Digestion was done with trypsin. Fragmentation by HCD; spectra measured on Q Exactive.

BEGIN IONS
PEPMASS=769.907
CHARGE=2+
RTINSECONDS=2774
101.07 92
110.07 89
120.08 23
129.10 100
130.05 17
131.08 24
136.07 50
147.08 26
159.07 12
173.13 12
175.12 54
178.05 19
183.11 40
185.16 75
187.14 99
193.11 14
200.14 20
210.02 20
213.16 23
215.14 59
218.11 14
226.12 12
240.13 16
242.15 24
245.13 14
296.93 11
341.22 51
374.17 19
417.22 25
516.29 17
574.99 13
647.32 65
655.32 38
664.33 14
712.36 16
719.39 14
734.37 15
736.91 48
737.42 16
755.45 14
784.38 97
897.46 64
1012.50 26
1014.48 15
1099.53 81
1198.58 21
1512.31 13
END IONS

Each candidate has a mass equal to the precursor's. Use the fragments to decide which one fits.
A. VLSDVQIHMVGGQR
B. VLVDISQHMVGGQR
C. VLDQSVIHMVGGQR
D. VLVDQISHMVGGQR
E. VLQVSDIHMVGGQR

The answer is E.

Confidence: secure, 99%
Peak assignments: 784.38 = y(7), 101.07 = Imm-Q, 110.07 = Imm-H, 1099.53 = y(10), 185.16 = a(2), 647.32 = y(6), 897.46 = y(8), 175.12 = y(1), 341.22 = b(3), 655.32 = y(12)-NH3++, 1012.50 = y(9), 417.22 = y(4), 242.15 = internal-LQ, 213.16 = b(2), 1198.58 = y(11), 516.29 = y(5)